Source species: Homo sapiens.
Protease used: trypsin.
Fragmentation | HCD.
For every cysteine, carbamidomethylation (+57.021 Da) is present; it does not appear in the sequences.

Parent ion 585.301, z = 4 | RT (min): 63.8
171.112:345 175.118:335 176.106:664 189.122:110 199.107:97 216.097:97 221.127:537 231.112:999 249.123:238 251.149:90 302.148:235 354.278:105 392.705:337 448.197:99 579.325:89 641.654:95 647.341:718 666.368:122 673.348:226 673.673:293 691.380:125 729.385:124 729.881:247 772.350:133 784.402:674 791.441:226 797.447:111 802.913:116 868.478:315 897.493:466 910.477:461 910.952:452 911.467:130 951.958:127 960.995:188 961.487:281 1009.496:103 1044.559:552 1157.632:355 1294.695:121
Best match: FTAPTSQFYHLFLHGNSLTR as its M+1 isotope - probable
Chemical formula: C109H157N29O29
Calculated mass: 2336.1702 Da
Backbone bonds with an ion: 13 of 19
Protein match: SLIT and NTRK-like protein 1 (SLITRK1, Q96PX8)
Ion assignments:
171.112 345 internal-PT-28
175.118 335 y1
176.106 664 ?
189.122 110 ?
199.107 97 internal-PT
216.097 97 internal-SQ
221.127 537 a2
231.112 999 b2-18
249.123 238 b2
251.149 90 internal-HL
302.148 235 b3-18
354.278 105 ?
392.705 337 y7^2+
448.197 99 internal-FYH
579.325 89 y10^2+
641.654 95 ?
647.341 718 y6
666.368 122 ?
673.348 226 y17^3+
673.673 293 ?
691.380 125 ?
729.385 124 y12^2+
729.881 247 y12^2+ 13C
772.350 133 ?
784.402 674 y7
791.441 226 ?
797.447 111 ?
802.913 116 y13^2+
868.478 315 ?
897.493 466 y8
910.477 461 y15^2+
910.952 452 ?
911.467 130 ?
951.958 127 ?
960.995 188 y16^2+
961.487 281 ?
1009.496 103 y17^2+
1044.559 552 y9
1157.632 355 y10
1294.695 121 y11